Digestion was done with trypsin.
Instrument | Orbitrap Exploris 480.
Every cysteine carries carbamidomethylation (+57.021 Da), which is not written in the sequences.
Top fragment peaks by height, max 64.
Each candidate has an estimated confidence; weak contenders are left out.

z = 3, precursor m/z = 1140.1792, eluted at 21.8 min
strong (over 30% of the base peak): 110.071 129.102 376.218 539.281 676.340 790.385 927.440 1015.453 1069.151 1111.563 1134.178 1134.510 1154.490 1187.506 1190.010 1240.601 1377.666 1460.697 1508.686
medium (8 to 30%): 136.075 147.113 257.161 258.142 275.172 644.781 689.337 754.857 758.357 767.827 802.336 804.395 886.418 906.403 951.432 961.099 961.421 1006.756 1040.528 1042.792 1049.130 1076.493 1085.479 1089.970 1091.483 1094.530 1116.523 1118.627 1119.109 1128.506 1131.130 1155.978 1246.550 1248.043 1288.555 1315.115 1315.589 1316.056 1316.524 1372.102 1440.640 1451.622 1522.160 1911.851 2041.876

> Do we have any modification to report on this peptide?
No reportable modification.

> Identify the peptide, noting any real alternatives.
{"VDRNSWQEGDTYTCVVMHEALHNHYTQK": "99%"}

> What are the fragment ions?
147.113: y1 +K
275.172: y2 +Q
376.218: y3 +T
539.281: y4 +Y
676.340: y5 +H
790.385: y6 +N
927.440: y7 +H
1040.528: y8 +L
1111.563: y9 +A
1240.601: y10 +E
1377.666: y11 +H
689.337: y11++
754.857: y12++ +M
804.395: y13++ +V
1116.523: y18++
758.357: b6
886.418: b7 +Q
1015.453: b8 +E
1187.506: b10 +GD
1288.555: b11 +T
644.781: b11++
1451.622: b12 +Y
2041.876: b17
1089.970: b18++ +H
1154.490: b19++ +E
1190.010: b20++ +A
1246.550: b21++ +L
1372.102: b23++ +HN
1440.640: b24++ +H
1522.160: b25++ +Y
129.102: y1-H2O
257.161: y2-H2O
258.142: y2-NH3
1094.530: y9-NH3
767.827: b13-H2O++
1134.178: parent-H2O+++
1134.510: parent-NH3+++
110.071: imm(H)
136.075: imm(Y)

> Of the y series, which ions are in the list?
y1, y2, y3, y4, y5, y6, y7, y8, y9, y10, y11, y12, y13 and y18.

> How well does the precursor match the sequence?
m/z calculated: 1140.1824. Resulting error: -2.8 ppm.

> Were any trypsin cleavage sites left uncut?
The number of missed sites is 1: after R3.

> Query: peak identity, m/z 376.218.
m/z 376.218 is due to y3, that is, the last 3 residues (TQK), charge 1+.